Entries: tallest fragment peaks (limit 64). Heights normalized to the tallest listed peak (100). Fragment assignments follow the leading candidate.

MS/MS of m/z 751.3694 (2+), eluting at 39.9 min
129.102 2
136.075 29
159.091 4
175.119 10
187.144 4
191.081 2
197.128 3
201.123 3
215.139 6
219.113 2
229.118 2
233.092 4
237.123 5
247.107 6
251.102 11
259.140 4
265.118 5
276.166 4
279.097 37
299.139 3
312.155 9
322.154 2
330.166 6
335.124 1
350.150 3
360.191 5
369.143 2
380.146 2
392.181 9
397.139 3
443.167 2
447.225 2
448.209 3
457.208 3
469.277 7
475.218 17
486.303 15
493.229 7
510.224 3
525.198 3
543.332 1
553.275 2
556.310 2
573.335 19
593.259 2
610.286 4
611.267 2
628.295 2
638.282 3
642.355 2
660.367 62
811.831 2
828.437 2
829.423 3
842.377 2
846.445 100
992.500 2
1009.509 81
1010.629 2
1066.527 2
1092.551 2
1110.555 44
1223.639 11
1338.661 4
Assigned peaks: y1 +R 175.12 | y2 +T 276.17 | y4 +PI 486.30 | y5 +S 573.34 | y6 +S 660.37 | y7 +W 846.45 | y8 +Y 1009.51 | y9 +T 1110.56 | y10 +L 1223.64 | y11 +D 1338.66 | b2 +YD 279.10 | b3 +L 392.18 | b4 +T 493.23 | b6 +YW 842.38 | y2-17 259.14 | y4-17 469.28 | y5-17 556.31 | y6-18 642.36 | y7-18 828.44 | y7-17 829.42 | y9-18 1092.55 | b4-18 475.22 | b5-18 638.28 | a2 251.10 | int LT-28 187.14 | int LT-18 197.13 | int DL-28 201.12 | int LT 215.14 | int DL 229.12 | int TY-28 237.12 | int TY-18 247.11 | int TY 265.12 | int DLT-18 312.16 | int YW-28 322.15 | int DLT 330.17 | int YW 350.15 | Y immonium 136.08 | W immonium 159.09
Best match: YDLTYWSSPITR [99%]
PTMs: none
Theoretical neutral mass: 1500.7249 Da
Precursor mass error: -0.4 ppm
Explained intensity: 90%
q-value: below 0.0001
Protein match: T9SS sorting signal type C domain-containing protein (Fjoh_0803, A5FLT3)
Neutral mass: 1500.724 Da
Order not fixed by the main ion series: P9-I10

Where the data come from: Source species: Flavobacterium johnsoniae UW101. The peptides result from digestion with trypsin. The measurements were made on Orbitrap Fusion Lumos.